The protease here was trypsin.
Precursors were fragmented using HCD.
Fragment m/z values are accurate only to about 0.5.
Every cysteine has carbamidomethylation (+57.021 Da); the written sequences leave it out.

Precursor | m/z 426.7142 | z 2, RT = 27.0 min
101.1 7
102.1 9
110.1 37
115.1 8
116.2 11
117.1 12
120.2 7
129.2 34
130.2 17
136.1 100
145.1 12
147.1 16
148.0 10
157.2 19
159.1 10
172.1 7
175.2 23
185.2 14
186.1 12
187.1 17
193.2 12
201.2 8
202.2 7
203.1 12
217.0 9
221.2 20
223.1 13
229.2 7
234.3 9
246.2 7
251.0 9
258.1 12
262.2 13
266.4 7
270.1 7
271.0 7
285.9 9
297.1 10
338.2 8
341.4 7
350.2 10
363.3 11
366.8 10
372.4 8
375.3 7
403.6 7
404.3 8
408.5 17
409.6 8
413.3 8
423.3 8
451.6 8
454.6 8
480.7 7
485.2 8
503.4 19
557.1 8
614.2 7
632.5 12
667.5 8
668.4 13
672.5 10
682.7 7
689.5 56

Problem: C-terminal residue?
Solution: R, arginine.

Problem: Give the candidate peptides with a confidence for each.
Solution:
- YGEQLSR, probability 0.99

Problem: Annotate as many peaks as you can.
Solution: [(157.2, "y1-H2O"), (175.2, "y1"), (193.2, "a2"), (203.1, "b2-H2O"), (221.2, "b2"), (262.2, "y2"), (350.2, "b3"), (375.3, "y3"), (503.4, "y4"), (632.5, "y5"), (689.5, "y6")]